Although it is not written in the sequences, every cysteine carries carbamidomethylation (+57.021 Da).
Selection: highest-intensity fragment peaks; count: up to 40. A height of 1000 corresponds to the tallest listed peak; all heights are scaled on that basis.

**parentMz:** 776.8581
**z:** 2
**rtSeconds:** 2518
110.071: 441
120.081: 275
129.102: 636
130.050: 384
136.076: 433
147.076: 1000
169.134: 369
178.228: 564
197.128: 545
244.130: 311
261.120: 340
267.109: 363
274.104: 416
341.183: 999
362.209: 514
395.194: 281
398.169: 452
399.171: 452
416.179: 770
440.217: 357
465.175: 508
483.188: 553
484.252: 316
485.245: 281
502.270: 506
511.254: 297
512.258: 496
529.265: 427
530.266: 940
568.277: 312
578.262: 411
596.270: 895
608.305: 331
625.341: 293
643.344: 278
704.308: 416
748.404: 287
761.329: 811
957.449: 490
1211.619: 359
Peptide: EHTDLPVGPTGGMGGQ (probable, 90%)
PTMs: none
Chemical formula: C64H101N19O24S
Precursor error: +1.9 ppm
Intensity explained: 36%
Cleavages seen: 7 of 15
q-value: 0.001
Assigned peaks: y1 at 147.076 | y3 at 261.120 | y8 at 704.308 | y9 at 761.329 | y11 at 957.449 | b2 at 267.109 | b4 at 483.188 | b5 at 596.270 | y1-NH3 at 130.050 | b4-H2O at 465.175 | b5-H2O at 578.262 | a5 at 568.277 | H immonium at 110.071

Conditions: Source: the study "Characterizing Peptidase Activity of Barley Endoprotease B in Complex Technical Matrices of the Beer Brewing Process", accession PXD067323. Organisms in this study: Hordeum vulgare subsp. vulgare and Komagataella phaffii. The study characterises the cleavage specificity of recombinant barley endoprotease B, secreted by Komagataella phaffii, in four brewing matrices (raw barley, malt, wort and beer). Matrix extracts were incubated in triplicate with the enzyme or with water as a reference. Released peptides were analysed by peptidomics to derive cleavage motifs and gluten peptide hydrolysis. Digestion: none; peptides measured without protease treatment. The mass spectrometer used was Orbitrap Fusion Lumos, with HCD as the fragmentation method.